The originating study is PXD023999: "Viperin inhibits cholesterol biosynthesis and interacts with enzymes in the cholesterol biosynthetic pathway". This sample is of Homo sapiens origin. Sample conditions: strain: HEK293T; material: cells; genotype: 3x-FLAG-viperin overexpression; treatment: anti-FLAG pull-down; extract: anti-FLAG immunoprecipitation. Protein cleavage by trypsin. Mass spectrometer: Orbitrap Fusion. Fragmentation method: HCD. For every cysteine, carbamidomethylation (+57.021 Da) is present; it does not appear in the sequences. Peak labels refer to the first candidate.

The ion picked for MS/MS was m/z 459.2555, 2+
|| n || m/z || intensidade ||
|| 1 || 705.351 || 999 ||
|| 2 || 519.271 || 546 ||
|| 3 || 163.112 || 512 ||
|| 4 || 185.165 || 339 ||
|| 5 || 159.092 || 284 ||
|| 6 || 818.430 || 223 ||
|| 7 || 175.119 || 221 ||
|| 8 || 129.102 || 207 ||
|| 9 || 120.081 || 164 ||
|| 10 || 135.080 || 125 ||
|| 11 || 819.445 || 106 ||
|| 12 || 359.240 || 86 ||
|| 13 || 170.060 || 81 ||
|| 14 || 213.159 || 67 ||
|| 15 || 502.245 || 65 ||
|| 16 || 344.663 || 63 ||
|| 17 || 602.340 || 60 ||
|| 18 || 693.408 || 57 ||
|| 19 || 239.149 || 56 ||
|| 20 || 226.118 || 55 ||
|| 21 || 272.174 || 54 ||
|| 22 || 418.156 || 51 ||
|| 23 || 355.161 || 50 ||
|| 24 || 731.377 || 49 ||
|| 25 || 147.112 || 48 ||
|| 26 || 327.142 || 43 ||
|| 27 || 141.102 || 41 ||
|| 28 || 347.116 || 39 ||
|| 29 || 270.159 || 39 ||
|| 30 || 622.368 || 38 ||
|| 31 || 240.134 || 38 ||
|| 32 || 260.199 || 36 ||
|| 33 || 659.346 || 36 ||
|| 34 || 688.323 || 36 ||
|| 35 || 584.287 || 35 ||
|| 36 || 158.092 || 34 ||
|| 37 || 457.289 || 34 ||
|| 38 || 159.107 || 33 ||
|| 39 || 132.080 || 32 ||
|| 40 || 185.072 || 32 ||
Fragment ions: [(175.119, "y1"), (359.240, "y3"), (519.271, "y4"), (705.351, "y5"), (818.430, "y6"), (213.159, "b2"), (158.092, "y1-17"), (502.245, "y4-17"), (688.323, "y5-17"), (344.663, "y5-17^2+"), (185.165, "a2"), (347.116, "int. WC"), (418.156, "int. WCA"), (159.092, "imm W")]
Likeliest peptide: VLWCALR, confident
Modifications: only the fixed ones; Molecular formula: C42H68N12O9S; Monoisotopic mass: 916.4953 Da; Explained intensity: 60%; Protein match: GDP-Man:Man(3)GlcNAc(2)-PP-Dol alpha-1,2-mannosyltransferase (ALG11, Q2TAA5); Location: 81-87; Species: Homo sapiens; Order not shown by the fragments: A5-L6